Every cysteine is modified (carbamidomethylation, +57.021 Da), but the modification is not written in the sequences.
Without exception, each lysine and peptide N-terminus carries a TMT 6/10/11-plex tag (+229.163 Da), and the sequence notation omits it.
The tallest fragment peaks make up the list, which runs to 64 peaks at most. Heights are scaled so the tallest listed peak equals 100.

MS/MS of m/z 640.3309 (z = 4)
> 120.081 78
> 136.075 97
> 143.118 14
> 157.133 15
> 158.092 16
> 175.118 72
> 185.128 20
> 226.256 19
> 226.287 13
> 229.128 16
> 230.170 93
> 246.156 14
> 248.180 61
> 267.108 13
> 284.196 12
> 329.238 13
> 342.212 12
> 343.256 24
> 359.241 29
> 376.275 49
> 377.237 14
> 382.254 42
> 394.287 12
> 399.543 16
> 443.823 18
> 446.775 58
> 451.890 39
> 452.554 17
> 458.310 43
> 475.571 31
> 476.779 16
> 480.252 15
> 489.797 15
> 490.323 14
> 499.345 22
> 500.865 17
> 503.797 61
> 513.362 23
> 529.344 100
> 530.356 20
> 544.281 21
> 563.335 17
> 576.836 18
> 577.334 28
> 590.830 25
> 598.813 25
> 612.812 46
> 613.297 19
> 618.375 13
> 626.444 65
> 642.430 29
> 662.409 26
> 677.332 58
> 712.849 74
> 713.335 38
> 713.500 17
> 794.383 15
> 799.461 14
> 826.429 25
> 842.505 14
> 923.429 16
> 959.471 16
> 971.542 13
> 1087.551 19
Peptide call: VVAYHCQHEAYEEALAVLAR
Assignment confidence: 99%
PTMs: only the fixed ones | Chemical formula: C111[13C]4H177N30[15N]O33S | Calculated mass: 2557.2950 Da | Mass error: -0.2 ppm | Matched intensity: 53% | Bond coverage: 18 of 19 | Taxon: Homo sapiens | Neutral mass: 2557.294 Da | Order taken from the database: V2-A3
Matched peaks:
> 120.081 78 (unknown)
> 136.075 97 (imm. Y)
> 143.118 14 (unknown)
> 157.133 15 (internal-AL-CO)
> 158.092 16 (y1-NH3)
> 175.118 72 (y1)
> 185.128 20 (internal-AL)
> 226.256 19 (unknown)
> 226.287 13 (unknown)
> 229.128 16 (y2-NH3)
> 230.170 93 (cleaved tag)
> 246.156 14 (y2)
> 248.180 61 (unknown)
> 267.108 13 (internal-HE)
> 284.196 12 (internal-LAV)
> 329.238 13 (b1)
> 342.212 12 (y3-NH3)
> 343.256 24 (unknown)
> 359.241 29 (y3)
> 376.275 49 (unknown)
> 377.237 14 (unknown)
> 382.254 42 (unknown)
> 394.287 12 (unknown)
> 399.543 16 (unknown)
> 443.823 18 (unknown)
> 446.775 58 (unknown)
> 451.890 39 (b9+++)
> 452.554 17 (unknown)
> 458.310 43 (y4)
> 475.571 31 (b10+++)
> 476.779 16 (unknown)
> 480.252 15 (b6++)
> 489.797 15 (unknown)
> 490.323 14 (unknown)
> 499.345 22 (b3)
> 500.865 17 (unknown)
> 503.797 61 (unknown)
> 513.362 23 (unknown)
> 529.344 100 (y5)
> 530.356 20 (unknown)
> 544.281 21 (b7++)
> 563.335 17 (unknown)
> 576.836 18 (unknown)
> 577.334 28 (unknown)
> 590.830 25 (unknown)
> 598.813 25 (unknown)
> 612.812 46 (b8++)
> 613.297 19 (unknown)
> 618.375 13 (unknown)
> 626.444 65 (unknown)
> 642.430 29 (y6)
> 662.409 26 (b4)
> 677.332 58 (b9++)
> 712.849 74 (b10++)
> 713.335 38 (unknown)
> 713.500 17 (unknown)
> 794.383 15 (b11++)
> 799.461 14 (b5)
> 826.429 25 (unknown)
> 842.505 14 (y8)
> 923.429 16 (b13++)
> 959.471 16 (unknown)
> 971.542 13 (y9)
> 1087.551 19 (b7)

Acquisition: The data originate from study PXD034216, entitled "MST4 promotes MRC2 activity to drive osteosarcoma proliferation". The sample was taken from Homo sapiens. Experimental condition: strain: SaOS-2; material: osteosarcoma cells; tmt mix: MST4 overexpression and empty vector control, three replicates each. The proteins underwent trypsin digestion. Tandem mass spectra were obtained on Orbitrap Fusion by means of HCD fragmentation.